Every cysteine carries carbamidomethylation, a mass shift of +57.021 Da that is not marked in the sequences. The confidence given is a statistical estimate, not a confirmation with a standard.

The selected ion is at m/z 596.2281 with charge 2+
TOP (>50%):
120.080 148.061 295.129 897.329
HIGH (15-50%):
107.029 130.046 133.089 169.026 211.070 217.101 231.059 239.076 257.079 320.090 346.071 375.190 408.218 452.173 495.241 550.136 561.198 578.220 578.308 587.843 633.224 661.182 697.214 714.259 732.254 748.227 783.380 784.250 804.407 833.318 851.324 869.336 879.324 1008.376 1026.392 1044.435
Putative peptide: DDDM(ox)GFSLFE, probability 99%
Monoisotopic mass: 1190.4438 Da | Matched intensity: 47% | Bond coverage: 6 of 9 | Precursor neutral mass: 1190.442 Da | Stretches of unproven order: D3-G5
Interpreted peaks:
120.080 imm(F)
148.061 y1+
295.129 y2+
897.329 b8+
697.214 b6+
231.059 b2+
408.218 y3+
495.241 y4+
550.136 b5+
879.324 b8-H2O+
320.090 int. DM(ox)G
784.250 b7+
869.336 a8+
1026.392 b9-H2O+

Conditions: The biological source of the sample is Arabidopsis thaliana. Digestion of the proteins employed trypsin. Run on TripleTOF 5600.